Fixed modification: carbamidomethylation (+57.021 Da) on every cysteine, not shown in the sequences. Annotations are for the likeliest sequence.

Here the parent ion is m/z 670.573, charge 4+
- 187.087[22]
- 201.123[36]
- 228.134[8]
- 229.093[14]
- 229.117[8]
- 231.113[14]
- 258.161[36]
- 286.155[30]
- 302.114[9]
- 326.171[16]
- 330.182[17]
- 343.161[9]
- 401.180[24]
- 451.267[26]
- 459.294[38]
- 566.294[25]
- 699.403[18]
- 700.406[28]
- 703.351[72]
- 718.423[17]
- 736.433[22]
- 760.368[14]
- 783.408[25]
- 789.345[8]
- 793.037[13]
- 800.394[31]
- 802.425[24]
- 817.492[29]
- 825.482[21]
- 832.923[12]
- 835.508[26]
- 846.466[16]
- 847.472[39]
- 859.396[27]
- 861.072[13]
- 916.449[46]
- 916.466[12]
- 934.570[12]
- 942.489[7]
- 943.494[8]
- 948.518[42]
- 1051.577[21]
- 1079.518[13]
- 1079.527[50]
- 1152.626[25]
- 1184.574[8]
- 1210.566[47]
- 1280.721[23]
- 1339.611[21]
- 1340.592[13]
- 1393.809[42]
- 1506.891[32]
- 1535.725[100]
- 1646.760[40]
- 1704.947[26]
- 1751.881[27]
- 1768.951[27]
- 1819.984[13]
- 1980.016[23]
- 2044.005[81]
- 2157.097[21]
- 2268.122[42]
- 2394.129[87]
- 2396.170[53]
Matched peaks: y3 451.267; y4 566.294; y5 703.351; y6 802.425; y7 916.466; y8 1079.527; y9 1210.566; y10 1339.611; y12 1535.725; y18³⁺ 760.368; y19 2394.129; b2 286.155; b3 401.180; y13-NH3 1646.760; a2 258.161; int PVE 326.171; int DLN 343.161
Putative peptide: VWDLNMEKQPVEMYNVHDYLR - near certain, 99%
Explained intensity: 36% | Cleavages seen: 11 of 20 | Neutral mass: 2678.263 Da | Residues whose order the peaks leave open: V1-W2, L4-Q9, P10-V11, Y19-R21

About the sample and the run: The sample originates from Nematostella vectensis. Proteolysis: trypsin. The peptides were measured on Q Exactive. Where isotope peaks gave a fragment's charge, it was converted to its singly charged m/z.